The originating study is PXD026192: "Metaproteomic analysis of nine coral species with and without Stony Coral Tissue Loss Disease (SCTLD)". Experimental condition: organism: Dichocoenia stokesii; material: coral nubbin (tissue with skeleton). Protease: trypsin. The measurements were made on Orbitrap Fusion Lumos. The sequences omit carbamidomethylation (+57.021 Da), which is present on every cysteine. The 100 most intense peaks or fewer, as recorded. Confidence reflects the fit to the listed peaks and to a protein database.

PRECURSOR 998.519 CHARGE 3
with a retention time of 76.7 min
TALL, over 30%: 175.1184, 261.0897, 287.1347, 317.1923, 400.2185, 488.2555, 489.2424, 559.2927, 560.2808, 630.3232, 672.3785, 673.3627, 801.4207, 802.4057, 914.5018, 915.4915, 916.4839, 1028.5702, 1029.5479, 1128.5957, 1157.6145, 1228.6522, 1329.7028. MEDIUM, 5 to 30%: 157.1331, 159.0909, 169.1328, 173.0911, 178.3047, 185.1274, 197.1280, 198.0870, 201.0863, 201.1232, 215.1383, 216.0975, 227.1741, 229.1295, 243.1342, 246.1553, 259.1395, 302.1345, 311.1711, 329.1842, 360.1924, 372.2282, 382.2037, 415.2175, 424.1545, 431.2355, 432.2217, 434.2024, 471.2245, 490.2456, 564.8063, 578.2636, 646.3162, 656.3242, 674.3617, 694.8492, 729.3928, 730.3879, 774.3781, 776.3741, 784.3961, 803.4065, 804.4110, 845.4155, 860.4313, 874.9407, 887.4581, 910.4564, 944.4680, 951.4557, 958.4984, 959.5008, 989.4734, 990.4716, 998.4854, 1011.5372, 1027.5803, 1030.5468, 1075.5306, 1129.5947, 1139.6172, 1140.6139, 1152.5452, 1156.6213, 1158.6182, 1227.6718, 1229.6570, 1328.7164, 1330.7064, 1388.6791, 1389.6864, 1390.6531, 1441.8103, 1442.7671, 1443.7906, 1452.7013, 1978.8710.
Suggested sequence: IASGAPVYQAAVMEYLTAEILELAGN[Deamidated]AAR
How sure: 95%
Modified residues: deamidation on N26
Calculated monoisotopic mass: 2992.5216 Da
Share of listed intensity explained: 68%
Backbone bonds with an ion: 22 of 28
Explained peaks: 157.1331 [a2]; 169.1328 [int. PV-CO]; 173.0911 [int. TA]; 175.1184 [y1]; 185.1274 [b2]; 197.1280 [int. PV]; 198.0870 [int. ASG-H2O]; 201.0863 [int. AE]; 215.1383 [int. LT]; 216.0975 [int. ASG]; 227.1741 [int. IL]; 229.1295 [y2-NH3]; 243.1342 [int. EI]; 246.1553 [y2]; 261.0897 [int. ME]; 287.1347 [int. ASGA]; 302.1345 [int. TAE]; 311.1711 [b4-H2O]; 317.1923 [y3]; 329.1842 [b4]; 360.1924 [int. PVY]; 382.2037 [b5-H2O]; 400.2185 [b5]; 415.2175 [int. LTAE]; 424.1545 [int. MEY]; 432.2217 [y4]; 434.2024 [int. YQAA]; 489.2424 [y5]; 490.2456 [y5 M+1]; 560.2808 [y6]; 630.3232 [int. PVYQAA]; 656.3242 [y7-NH3]; 673.3627 [y7]; 674.3617 [y7 M+1]; 784.3961 [y8-H2O]; 802.4057 [y8]; 803.4065 [y8 M+1]; 804.4110 [y8 M+2]; 887.4581 [b9]; 915.4915 [y9]; 958.4984 [b10]; 959.5008 [b10 M+1]; 1011.5372 [b11-H2O]; 1028.5702 [y10]; 1029.5479 [b11]; 1030.5468 [b11 M+1]; 1128.5957 [b12]; 1129.5947 [b12 M+1]; 1139.6172 [y11-H2O]; 1140.6139 [y11-H2O M+1]; 1157.6145 [y11]; 1158.6182 [y11 M+1]; 1228.6522 [y12]; 1229.6570 [y12 M+1]; 1329.7028 [y13]; 1330.7064 [y13 M+1]; 1388.6791 [b14]; 1389.6864 [b14 M+1]; 1442.7671 [y14]